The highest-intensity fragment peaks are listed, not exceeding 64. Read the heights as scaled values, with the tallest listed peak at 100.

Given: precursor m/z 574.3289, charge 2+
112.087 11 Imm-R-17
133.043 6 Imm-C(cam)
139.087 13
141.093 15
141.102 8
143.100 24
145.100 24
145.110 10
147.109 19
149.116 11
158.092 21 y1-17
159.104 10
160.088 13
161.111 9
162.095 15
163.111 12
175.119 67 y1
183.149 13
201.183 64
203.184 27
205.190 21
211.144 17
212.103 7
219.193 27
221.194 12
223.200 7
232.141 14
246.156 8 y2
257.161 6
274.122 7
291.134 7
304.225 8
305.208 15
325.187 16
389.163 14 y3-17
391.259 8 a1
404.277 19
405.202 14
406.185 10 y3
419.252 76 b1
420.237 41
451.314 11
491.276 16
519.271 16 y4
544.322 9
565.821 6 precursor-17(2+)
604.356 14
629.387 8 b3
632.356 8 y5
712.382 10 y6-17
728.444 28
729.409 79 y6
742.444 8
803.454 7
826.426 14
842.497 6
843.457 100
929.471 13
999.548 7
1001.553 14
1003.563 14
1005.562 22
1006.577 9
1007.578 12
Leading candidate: [iTRAQ8plex]-NPLIC[Carbamidomethyl]AR
Confidence in the match: secure
Other possibilities: n/a
Mods: an iTRAQ 8-plex tag on the N-terminus and carbamidomethylation on C5; Formula: C42[13C]7H86N15[15N]O13S; Mass error: -4.7 ppm; Cleavages seen: 6 of 6; Source protein: Fibulin-2 (FBLN2, P98095); Location: 839-845; Taxon: Homo sapiens; Observed mass: 1146.643 Da

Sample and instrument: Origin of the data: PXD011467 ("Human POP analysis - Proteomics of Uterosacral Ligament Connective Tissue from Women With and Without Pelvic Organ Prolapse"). The sample comes from Homo sapiens. Sample details: material: uterosacral ligament connective tissue. Peptides were produced with trypsin as the protease. Acquisition was done on Q Exactive.